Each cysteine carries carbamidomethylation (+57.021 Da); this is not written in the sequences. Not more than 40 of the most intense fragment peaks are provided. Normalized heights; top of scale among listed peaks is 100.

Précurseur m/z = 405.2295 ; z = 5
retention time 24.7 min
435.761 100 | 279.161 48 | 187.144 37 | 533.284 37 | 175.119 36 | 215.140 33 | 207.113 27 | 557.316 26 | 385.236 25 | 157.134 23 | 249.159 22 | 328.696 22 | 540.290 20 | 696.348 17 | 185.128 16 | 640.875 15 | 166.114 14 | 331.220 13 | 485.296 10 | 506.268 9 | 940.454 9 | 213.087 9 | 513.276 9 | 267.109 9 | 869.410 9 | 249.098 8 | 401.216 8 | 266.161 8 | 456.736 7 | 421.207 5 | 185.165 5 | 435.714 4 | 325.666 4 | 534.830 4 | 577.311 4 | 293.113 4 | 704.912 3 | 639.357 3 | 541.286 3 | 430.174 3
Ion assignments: 157.134 [a2], 166.114 [y2^2], 175.119 [y1], 185.128 [b2], 187.144 [TL-CO internal], 213.087 [PD internal], 215.140 [TL internal], 249.098 [EH-H2O internal], 266.161 [HK internal], 267.109 [EH internal], 279.161 [y4^2], 293.113 [YE internal], 328.696 [y5^2], 331.220 [y2], 385.236 [y6^2], 430.174 [YEH internal], 435.761 [y7^2], 485.296 [y8^2], 534.830 [y9^2], 540.290 [y4-NH3], 557.316 [y4], 639.357 [y5-NH3], 640.875 [y11^2], 704.912 [y12^2]
Proposed peptides:
1. LAYEHKPDVVTLVPERR: 50%
2. IAYEHKPDVVTLVPERR: 50%

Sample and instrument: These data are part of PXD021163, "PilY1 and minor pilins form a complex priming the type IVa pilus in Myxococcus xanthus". The biological source of the sample is Myxococcus xanthus DK 1622. Experimental condition: strain: DK1622 derivative. Proteolysis: trypsin. Instrument for these spectra: Q Exactive.